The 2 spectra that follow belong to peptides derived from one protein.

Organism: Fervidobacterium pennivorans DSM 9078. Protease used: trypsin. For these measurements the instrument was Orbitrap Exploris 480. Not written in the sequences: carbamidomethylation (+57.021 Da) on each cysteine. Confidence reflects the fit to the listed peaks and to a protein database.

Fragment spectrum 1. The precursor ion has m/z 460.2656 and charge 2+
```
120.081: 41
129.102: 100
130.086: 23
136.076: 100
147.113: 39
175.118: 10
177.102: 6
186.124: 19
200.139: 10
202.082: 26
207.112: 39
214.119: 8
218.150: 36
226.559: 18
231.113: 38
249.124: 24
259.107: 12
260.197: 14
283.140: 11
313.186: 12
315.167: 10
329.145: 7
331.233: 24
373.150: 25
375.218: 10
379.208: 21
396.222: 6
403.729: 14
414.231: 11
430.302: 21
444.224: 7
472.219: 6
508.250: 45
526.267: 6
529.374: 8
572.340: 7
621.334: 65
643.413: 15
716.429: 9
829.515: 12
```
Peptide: EFNVVIAK
Match confidence: very strong, 99%
What each peak is:
```
120.081: 41 imm. F
129.102: 100 y1-H2O
130.086: 23 y1-NH3
136.076: 100 unknown
147.113: 39 y1
175.118: 10 unknown
177.102: 6 unknown
186.124: 19 unknown
200.139: 10 y2-H2O
202.082: 26 unknown
207.112: 39 unknown
214.119: 8 unknown
218.150: 36 y2
226.559: 18 unknown
231.113: 38 unknown
249.124: 24 a2
259.107: 12 b2-H2O
260.197: 14 unknown
283.140: 11 unknown
313.186: 12 internal NVV
315.167: 10 unknown
329.145: 7 unknown
331.233: 24 y3
373.150: 25 b3-H2O
375.218: 10 unknown
379.208: 21 unknown
396.222: 6 unknown
403.729: 14 unknown
414.231: 11 unknown
430.302: 21 y4
444.224: 7 unknown
472.219: 6 b4-H2O
508.250: 45 unknown
526.267: 6 unknown
529.374: 8 y5
572.340: 7 unknown
621.334: 65 unknown
643.413: 15 y6
716.429: 9 unknown
829.515: 12 unknown
```

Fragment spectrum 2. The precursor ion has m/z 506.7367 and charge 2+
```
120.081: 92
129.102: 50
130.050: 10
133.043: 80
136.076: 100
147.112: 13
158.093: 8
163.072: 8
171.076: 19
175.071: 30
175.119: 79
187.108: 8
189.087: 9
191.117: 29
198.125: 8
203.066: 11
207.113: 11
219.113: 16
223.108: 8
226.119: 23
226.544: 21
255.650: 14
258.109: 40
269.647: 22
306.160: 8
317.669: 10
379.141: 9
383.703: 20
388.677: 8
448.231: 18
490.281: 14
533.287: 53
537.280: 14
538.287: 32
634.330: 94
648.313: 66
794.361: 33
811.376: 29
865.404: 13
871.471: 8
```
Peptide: FACPSFQR
Match confidence: very strong, 99%
What each peak is:
```
120.081: 92 imm. F
129.102: 50 unknown
130.050: 10 unknown
133.043: 80 imm. C(cam)
136.076: 100 unknown
147.112: 13 unknown
158.093: 8 y1-NH3
163.072: 8 unknown
171.076: 19 unknown
175.071: 30 unknown
175.119: 79 y1
187.108: 8 unknown
189.087: 9 unknown
191.117: 29 a2
198.125: 8 unknown
203.066: 11 unknown
207.113: 11 unknown
219.113: 16 b2
223.108: 8 unknown
226.119: 23 unknown
226.544: 21 unknown
255.650: 14 unknown
258.109: 40 unknown
269.647: 22 unknown
306.160: 8 unknown
317.669: 10 y5++
379.141: 9 b3
383.703: 20 unknown
388.677: 8 y6-H2O++
448.231: 18 unknown
490.281: 14 unknown
533.287: 53 unknown
537.280: 14 y4
538.287: 32 unknown
634.330: 94 y5
648.313: 66 unknown
794.361: 33 y6
811.376: 29 unknown
865.404: 13 y7
871.471: 8 unknown
```

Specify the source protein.
Indolepyruvate oxidoreductase subunit IorA (Ferpe_0303, H9UAA1).

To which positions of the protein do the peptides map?
EFNVVIAK (525-532), FACPSFQR (570-577).

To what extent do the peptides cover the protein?
Of the 617 residues in the protein, the peptides cover 16, or 3%.